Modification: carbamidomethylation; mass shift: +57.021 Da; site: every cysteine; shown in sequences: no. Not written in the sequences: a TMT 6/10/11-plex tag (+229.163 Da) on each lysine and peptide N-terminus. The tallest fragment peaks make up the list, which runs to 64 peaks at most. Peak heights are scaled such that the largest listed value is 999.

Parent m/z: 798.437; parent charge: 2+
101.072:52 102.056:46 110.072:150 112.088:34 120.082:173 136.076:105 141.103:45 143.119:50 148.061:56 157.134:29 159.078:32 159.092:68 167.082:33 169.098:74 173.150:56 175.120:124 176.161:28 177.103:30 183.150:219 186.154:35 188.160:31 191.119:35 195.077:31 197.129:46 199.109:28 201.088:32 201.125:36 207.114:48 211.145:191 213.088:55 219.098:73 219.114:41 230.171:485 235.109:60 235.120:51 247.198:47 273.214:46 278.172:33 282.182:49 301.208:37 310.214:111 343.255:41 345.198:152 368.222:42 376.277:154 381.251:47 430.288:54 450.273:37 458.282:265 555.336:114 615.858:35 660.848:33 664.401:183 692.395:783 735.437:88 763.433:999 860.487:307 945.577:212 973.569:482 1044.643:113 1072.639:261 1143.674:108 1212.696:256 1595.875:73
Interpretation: DIPHAPIVASFAE
Estimated probability: 99%
Other candidates: none
Modifications: only the fixed ones; Chemical formula: C71[13C]4H115N16[15N]O21; Theoretical neutral mass: 1594.8558 Da; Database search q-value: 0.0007; Source protein: 2-oxoglutarate dehydrogenase E1 component (odhA, Q59106); Residues: 57-69; Measured neutral mass: 1594.859 Da
Fragment ions: imm E 102.056; imm H 110.072; imm F 120.082; int(AP-CO) 141.103; y1 148.061; int(AS) 159.078; int(AP) 169.098; int(IP-CO) 183.150; int(FA-CO) 191.119; y2-H2O 201.088; int(SF-CO) 207.114; int(IP) 211.145; y2 219.098; int(FA) 219.114; intact tag 230.171; int(SF) 235.109; int(PH) 235.120; int(API) 282.182; int(PIV) 310.214; b1 345.198; int(APIV) 381.251; a2 430.288; b2 458.282; b3 555.336; b10++ 615.858; a4 664.401; b4 692.395; a5 735.437; b5 763.433; b6 860.487; a7 945.577; b7 973.569; a8 1044.643; b8 1072.639; b9 1143.674; b10-H2O 1212.696; p 1595.875

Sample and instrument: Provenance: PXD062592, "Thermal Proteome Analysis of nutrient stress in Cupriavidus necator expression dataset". Organism(s): Cupriavidus necator H16. Sample details: strain: H16; material: cells. Proteolysis was carried out with trypsin. For these measurements the instrument was Q Exactive. Fragment m/z values are singly charged equivalents where a charge could be assigned, and as recorded otherwise.